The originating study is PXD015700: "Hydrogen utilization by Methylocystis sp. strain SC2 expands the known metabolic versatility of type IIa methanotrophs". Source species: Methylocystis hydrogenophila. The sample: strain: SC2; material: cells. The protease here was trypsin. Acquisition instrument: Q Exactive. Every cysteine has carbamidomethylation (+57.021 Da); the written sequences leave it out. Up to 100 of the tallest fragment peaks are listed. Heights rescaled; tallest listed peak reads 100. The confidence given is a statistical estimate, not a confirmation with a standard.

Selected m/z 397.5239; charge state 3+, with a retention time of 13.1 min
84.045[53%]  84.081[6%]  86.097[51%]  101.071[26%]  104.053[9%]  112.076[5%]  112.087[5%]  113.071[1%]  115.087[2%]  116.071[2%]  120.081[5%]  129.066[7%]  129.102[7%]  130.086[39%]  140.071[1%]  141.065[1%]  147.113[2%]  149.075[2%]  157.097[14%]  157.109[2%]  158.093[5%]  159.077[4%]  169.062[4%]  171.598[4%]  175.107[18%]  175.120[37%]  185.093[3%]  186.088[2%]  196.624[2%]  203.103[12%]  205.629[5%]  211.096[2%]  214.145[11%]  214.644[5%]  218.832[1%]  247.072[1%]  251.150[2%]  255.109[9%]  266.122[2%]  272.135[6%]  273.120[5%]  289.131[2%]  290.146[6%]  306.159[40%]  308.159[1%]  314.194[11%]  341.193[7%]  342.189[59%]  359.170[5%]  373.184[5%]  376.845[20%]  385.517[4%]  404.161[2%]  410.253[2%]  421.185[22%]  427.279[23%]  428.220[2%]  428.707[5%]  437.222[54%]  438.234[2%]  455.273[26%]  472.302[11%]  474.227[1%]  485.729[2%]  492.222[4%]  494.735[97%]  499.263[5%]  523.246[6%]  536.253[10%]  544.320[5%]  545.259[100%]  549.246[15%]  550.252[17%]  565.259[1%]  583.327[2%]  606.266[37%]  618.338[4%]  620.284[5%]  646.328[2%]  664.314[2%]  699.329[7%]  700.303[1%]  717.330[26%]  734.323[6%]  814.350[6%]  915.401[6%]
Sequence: TTDRPAGAMDR
Chance of being right: 0.99
Lower-ranked matches: none in contention
Monoisotopic mass: 1189.5510 Da
Mass error: -0.9 ppm
Intensity explained: 48%
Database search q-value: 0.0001
Protein: PRC-barrel domain containing protein (F7D13_00080, A0ABX6EGI2)
Location: 27-37
Annotation: 545.259 = y10++, 494.735 = y9++, 437.222 = y8++, 175.120 = y1, 717.330 = y7, 101.071 = internal AG-CO, 421.185 = y3, 175.107 = a2, 549.246 = y5, 203.103 = b2, 536.253 = y10-H2O++, 104.053 = imm(M), 129.066 = internal AG, 290.146 = y2, 272.135 = y2-H2O, 112.087 = imm(R-NH3), 359.170 = y7++, 158.093 = y1-NH3, 620.284 = y6, 273.120 = y2-NH3, 428.707 = y8-NH3++, 373.184 = internal TDR, 492.222 = y4, 185.093 = b2-H2O, 157.109 = y1-H2O, 211.096 = y3++, 404.161 = y3-NH3, 266.122 = y5-H2O++, 428.220 = y8-H2O++, 485.729 = y9-H2O++, 700.303 = y7-NH3, 474.227 = b4
Likely co-fragmented peptide: RGQIQGQDMR (3+, m/z 396.87): 306.159 = y2, 342.189 = b3, 455.273 = b4, 583.327 = b5, 606.266 = y5, 734.323 = y6